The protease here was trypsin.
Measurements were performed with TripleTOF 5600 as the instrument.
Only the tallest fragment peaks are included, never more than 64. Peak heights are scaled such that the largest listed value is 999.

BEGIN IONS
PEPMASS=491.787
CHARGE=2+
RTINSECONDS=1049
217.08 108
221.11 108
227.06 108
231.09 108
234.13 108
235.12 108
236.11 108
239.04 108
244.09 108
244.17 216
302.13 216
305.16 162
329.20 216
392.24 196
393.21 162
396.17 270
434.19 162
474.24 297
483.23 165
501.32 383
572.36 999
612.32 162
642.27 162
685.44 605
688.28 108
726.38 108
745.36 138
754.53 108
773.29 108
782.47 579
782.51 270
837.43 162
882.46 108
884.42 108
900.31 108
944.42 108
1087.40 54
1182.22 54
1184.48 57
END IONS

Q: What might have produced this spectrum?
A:
1) EAPLATRPK, confident

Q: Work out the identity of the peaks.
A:
244.17  y2
329.20  internal ATR
393.21  b4-H2O
501.32  y4
572.36  y5
685.44  y6
782.51  y7

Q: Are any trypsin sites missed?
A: No missed cleavages.